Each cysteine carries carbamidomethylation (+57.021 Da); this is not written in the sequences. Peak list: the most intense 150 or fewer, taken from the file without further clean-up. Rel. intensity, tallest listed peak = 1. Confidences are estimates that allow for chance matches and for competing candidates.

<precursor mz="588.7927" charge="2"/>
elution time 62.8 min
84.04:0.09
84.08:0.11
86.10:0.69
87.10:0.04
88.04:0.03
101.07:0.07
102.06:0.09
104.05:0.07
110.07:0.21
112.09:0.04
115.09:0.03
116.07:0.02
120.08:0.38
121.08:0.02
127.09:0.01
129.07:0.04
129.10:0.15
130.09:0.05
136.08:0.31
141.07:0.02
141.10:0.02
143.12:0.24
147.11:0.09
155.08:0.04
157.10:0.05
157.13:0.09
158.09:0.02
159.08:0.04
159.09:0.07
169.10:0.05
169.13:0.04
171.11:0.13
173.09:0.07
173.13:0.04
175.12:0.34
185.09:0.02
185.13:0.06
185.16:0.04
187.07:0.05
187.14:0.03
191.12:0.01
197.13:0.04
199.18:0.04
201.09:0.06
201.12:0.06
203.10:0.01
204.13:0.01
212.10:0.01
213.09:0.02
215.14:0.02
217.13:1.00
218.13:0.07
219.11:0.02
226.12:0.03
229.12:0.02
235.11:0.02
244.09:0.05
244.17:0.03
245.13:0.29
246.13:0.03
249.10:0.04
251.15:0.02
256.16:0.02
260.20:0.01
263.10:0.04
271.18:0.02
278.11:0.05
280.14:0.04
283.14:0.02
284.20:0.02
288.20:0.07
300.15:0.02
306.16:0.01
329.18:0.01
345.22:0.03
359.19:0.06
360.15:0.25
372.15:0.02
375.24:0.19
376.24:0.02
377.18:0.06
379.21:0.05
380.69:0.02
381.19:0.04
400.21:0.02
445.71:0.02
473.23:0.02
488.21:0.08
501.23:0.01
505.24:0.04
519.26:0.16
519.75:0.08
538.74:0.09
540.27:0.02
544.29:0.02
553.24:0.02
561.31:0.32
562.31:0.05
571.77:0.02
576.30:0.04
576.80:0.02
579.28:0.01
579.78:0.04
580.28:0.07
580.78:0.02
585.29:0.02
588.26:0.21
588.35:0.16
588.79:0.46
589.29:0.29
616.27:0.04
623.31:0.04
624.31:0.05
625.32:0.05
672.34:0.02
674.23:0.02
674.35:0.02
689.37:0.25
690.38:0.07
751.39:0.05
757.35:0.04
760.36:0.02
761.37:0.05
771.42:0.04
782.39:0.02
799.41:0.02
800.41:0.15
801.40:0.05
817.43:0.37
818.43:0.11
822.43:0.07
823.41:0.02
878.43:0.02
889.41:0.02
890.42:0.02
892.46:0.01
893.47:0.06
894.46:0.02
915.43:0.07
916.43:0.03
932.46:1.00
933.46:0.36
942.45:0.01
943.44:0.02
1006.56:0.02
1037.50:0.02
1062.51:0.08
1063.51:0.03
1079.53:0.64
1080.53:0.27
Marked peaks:
175.12,y1
288.20,y2
375.24,y3
561.31,y4
689.37,y5
817.43,y6
932.46,y7
1079.53,y8
540.27,y8²⁺
245.13,b2
360.15,b3
488.21,b4
616.27,b5
158.09,y1-NH3
271.18,y2-NH3
544.29,y4-NH3
672.34,y5-NH3
800.41,y6-NH3
400.21,y6-H2O²⁺
915.43,y7-NH3
1062.51,y8-NH3
217.13,a2
580.28,prec-NH3²⁺
173.13,internal-SL-CO
201.12,internal-SL
235.11,internal-FD-CO
244.09,internal-DQ
263.10,internal-FD
372.15,internal-DQQ
84.04,imm. Q-NH3
86.10,imm. L/I
88.04,imm. D
101.07,imm. Q
112.09,imm. R-NH3
120.08,imm. F
159.09,imm. W
87.10,imm. L/I 13C
121.08,imm. F 13C
246.13,b2 13C
376.24,y3 13C
562.31,y4 13C
690.38,y5 13C
818.43,y6 13C
916.43,y7-NH3 13C
933.46,y7 13C
1063.51,y8-NH3 13C
1080.53,y8 13C
Hits: {"PFDQQWSLR": "confident, 99%"}
Observed mass: 1175.571 Da
Order taken from the database: none

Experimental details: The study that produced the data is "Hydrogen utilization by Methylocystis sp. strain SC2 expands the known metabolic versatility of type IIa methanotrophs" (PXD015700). The material is from Methylocystis hydrogenophila. Recorded for this sample: strain: SC2; material: cells. Proteolysis: trypsin. Instrument used: Q Exactive.